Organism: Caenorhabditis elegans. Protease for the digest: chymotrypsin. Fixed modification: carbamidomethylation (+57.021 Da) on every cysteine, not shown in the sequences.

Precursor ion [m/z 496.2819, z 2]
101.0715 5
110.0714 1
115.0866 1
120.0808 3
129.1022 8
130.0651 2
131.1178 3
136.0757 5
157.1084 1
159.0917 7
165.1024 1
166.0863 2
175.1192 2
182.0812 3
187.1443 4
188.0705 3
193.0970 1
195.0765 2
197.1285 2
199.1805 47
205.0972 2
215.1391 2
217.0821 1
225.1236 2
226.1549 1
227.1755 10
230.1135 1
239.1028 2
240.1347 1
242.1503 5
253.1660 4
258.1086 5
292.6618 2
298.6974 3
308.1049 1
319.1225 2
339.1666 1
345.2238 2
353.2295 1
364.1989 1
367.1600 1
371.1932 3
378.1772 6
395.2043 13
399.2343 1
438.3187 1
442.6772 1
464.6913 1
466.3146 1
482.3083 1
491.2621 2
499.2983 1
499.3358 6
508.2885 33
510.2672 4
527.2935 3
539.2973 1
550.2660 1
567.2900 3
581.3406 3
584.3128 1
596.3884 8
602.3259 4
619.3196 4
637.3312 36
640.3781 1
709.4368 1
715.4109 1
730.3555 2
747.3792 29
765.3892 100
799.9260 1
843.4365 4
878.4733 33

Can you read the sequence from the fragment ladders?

The precursor, m/z 496.2819 with charge state 2+, has neutral mass 990.549 Da.

y series | from C-terminus | start H2O + H+ (19.018):
y1 182.0812: +163.0634 = Y
y2 239.1028: +57.0216 = G
y3 395.2043: +156.1015 = R
y4 508.2885: +113.0842 = L/I
y5 637.3312: +129.0427 = E
y6 765.3892: +128.0580 = Q
y7 878.4733: +113.0841 = L/I
Between the last y ion and the whole peptide (MH+): 113.08 = L/I

It matches ILQEIRGY, which is 990.550 Da by calculation. The masses do not tell L from I, so that choice is not read from the ladders.

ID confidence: 99%
Fragment annotation:
182.08	y1 +Y
239.10	y2 +G
395.20	y3 +R
508.29	y4 +I
637.33	y5 +E
765.39	y6 +Q
878.47	y7 +L
227.18	b2 +IL
378.18	y3-NH3
491.26	y4-NH3
619.32	y5-H2O
747.38	y6-H2O
199.18	a2
230.11	internal-QE-CO
242.15	internal-LQ
258.11	internal-QE
371.19	internal-LQE
399.23	internal-EIR
527.29	internal-QEIR
101.07	imm. Q
136.08	imm. Y